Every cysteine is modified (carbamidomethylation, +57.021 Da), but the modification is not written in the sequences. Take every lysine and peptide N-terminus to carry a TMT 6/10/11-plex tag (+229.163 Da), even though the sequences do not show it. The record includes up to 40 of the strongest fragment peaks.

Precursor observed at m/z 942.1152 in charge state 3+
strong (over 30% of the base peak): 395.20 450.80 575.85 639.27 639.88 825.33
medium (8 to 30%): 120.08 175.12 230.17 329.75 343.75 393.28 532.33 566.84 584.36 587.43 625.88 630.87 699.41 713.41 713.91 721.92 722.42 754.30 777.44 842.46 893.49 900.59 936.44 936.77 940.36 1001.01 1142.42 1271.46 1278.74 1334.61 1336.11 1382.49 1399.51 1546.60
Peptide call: KVVDYSQFQESDDADEDYGR
ID confidence: 0.99
Modified residues: only the fixed ones | Formula: C116[13C]8H184N28[15N]2O45 | Monoisotopic mass: 2823.3241 Da | Explained intensity: 81% | Bonds covered: 16 of 19 | Protein's organism: Felis catus | Precursor neutral mass: 2823.324 Da
What each peak is: 120.08 (imm(F)) | 175.12 (y(1)+) | 230.17 (intact tag) | 343.75 (b(2)++) | 393.28 (b(3)++) | 395.20 (y(3)+) | 450.80 (b(4)++) | 532.33 (b(5)++) | 566.84 (b(6)-H2O++) | 575.85 (b(6)++) | 587.43 (b(1)+) | 630.87 (b(7)-H2O++) | 639.27 (y(5)+) | 639.88 (b(7)++) | 713.41 (b(8)++) | 713.91 (b(8)++ isotope) | 754.30 (y(6)+) | 777.44 (b(9)++) | 825.33 (y(7)+) | 900.59 (b(4)+) | 936.44 (prec-NH3+++) | 936.77 (prec-NH3+++ isotope) | 940.36 (y(8)+) | 1142.42 (y(10)+) | 1271.46 (y(11)+) | 1278.74 (b(7)+) | 1382.49 (y(12)-NH3+) | 1546.60 (y(13)+)

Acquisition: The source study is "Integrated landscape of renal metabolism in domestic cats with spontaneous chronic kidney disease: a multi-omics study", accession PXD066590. This sample is of Felis catus origin. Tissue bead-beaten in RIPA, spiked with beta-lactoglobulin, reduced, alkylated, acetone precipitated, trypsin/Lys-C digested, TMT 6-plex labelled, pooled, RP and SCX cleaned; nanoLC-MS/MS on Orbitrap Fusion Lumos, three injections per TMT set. Digested with trypsin. Instrument | Orbitrap Fusion Lumos.